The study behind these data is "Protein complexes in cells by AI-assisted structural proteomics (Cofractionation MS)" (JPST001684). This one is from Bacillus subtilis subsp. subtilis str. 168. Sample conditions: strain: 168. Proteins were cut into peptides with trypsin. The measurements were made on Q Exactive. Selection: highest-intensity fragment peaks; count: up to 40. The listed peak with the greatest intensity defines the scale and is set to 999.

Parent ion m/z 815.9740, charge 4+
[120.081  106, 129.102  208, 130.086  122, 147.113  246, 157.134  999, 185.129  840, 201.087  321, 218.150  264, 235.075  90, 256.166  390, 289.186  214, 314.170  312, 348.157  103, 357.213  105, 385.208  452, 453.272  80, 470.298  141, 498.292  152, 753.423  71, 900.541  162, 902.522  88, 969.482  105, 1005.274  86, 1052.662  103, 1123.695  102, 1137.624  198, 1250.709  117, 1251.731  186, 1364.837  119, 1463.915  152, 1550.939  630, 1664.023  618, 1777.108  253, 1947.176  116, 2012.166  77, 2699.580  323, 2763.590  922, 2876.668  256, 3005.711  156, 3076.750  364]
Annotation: 157.134 (a2), 2763.590 (y26), 185.129 (b2), 1550.939 (y15), 1664.023 (y16), 385.208 (b4), 256.166 (b3), 3076.750 (y29), 2699.580 (y26-CH4SO), 201.087 (internal AE), 314.170 (internal LAE), 218.150 (y2), 2876.668 (y27), 1777.108 (y17), 147.113 (y1), 289.186 (y3), 129.102 (y1-H2O), 1137.624 (b11), 3005.711 (y28), 498.292 (b5), 1463.915 (y14), 470.298 (a5), 130.086 (y1-NH3), 1364.837 (y13), 1250.709 (b12), 1947.176 (y19-CH4SO), 357.213 (a4), 348.157 (internal LSM(ox)), 1052.662 (y10), 1123.695 (y11), 235.075 (internal SM(ox))
Best hit: ALAELPSREGLLSM(ox)LLSVLQAPVRNLALAAK, 99%
PTMs: oxidation on M14; Calculated monoisotopic mass: 3259.8690 Da; Precursor mass error: -0.6 ppm; Explained intensity: 91%; Backbone bonds with an ion: 16 of 30; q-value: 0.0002; Organism: Bacillus subtilis